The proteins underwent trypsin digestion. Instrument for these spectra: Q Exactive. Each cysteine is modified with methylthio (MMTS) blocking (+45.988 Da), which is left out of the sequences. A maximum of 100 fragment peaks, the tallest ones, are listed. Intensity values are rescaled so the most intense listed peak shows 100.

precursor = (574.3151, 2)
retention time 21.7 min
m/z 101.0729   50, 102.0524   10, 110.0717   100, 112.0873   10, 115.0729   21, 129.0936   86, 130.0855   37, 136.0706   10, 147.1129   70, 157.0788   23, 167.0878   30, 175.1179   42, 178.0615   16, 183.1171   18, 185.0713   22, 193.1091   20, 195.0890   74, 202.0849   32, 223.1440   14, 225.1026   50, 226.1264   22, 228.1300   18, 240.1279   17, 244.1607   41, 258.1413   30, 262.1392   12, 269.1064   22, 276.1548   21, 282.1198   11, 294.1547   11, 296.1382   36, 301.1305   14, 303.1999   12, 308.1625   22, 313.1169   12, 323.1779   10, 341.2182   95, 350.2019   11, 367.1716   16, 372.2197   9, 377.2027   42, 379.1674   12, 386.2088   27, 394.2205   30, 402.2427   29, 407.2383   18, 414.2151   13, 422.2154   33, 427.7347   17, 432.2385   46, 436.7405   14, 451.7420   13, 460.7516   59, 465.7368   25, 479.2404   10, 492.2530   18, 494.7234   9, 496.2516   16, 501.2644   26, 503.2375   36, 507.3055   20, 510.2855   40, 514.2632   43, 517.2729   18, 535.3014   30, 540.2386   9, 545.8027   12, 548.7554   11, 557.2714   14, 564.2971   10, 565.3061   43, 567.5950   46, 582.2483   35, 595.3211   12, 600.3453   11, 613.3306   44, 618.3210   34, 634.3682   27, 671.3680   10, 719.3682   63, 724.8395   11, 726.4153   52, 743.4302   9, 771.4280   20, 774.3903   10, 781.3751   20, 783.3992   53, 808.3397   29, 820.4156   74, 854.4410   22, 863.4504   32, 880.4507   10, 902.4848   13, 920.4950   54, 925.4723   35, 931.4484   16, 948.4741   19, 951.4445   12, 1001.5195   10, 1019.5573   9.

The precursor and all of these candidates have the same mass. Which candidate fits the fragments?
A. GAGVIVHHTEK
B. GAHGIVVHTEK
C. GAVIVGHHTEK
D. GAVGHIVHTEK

GAVGHIVHTEK, listed as D.

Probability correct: 0.99
Annotated peaks:
- a2, 101.0729
- immonium H, 110.0717
- y1-NH3, 130.0855
- y1, 147.1129
- y2-H2O, 258.1413
- y2, 276.1548
- int. VGH, 294.1547
- y3, 377.2027
- a5, 394.2205
- int. VGHI, 407.2383
- b5, 422.2154
- b9-H2O 2+, 427.7347
- y7 2+, 432.2385
- b9 2+, 436.7405
- y8-H2O 2+, 451.7420
- y8 2+, 460.7516
- b10-H2O 2+, 492.2530
- y4-H2O, 496.2516
- b10 2+, 501.2644
- a6, 507.3055
- y9 2+, 510.2855
- y4, 514.2632
- b6, 535.3014
- y10 2+, 545.8027
- precursor-H2O 2+, 565.3061
- y5-H2O, 595.3211
- y5, 613.3306
- b7, 634.3682
- y6, 726.4153
- a8, 743.4302
- b8, 771.4280
- y8-H2O, 902.4848
- y8, 920.4950
- b10, 1001.5195
- y9, 1019.5573
Probable co-eluting peptide: SNQTTTDNLR (2+), giving y1 175.1179, y4 517.2729, y5 618.3210, y6 719.3682, y7 820.4156, y8 948.4741